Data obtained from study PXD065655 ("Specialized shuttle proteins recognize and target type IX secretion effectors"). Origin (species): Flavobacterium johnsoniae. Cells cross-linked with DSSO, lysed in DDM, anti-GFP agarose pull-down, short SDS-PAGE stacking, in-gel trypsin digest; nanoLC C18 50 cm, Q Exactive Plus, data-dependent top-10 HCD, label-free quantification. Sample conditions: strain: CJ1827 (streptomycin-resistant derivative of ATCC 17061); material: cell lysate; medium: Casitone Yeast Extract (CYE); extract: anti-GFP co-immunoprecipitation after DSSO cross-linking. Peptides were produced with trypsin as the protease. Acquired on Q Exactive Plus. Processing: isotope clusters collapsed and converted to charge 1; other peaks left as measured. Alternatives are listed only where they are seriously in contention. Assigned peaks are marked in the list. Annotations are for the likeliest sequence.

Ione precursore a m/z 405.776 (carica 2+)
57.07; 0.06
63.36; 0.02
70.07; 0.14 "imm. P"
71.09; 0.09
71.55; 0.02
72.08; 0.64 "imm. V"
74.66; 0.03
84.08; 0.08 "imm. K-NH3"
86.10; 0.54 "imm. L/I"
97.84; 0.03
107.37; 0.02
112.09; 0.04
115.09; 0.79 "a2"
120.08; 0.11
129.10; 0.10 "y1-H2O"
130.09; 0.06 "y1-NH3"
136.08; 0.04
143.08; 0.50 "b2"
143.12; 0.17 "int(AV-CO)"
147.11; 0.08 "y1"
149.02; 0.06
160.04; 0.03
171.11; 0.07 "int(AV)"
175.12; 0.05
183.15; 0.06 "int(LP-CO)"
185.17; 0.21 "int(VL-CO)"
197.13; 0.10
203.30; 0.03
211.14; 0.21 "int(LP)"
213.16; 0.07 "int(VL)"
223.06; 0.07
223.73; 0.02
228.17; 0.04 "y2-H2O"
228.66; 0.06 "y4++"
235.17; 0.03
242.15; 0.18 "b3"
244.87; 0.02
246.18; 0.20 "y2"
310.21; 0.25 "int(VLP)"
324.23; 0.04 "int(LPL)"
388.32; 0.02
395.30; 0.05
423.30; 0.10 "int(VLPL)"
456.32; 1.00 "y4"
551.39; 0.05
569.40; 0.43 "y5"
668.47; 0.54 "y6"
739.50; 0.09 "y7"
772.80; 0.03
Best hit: AAVLPLVK (confidence 99%)
Chemical formula: C39H71N9O9
Monoisotopic mass: 809.5375 Da
Intensity explained: 87%
Cleavages seen: 6 of 7
Protein match: Glycine--tRNA ligase (glyQS, A0A1M5RV21)
Measured neutral mass: 809.537 Da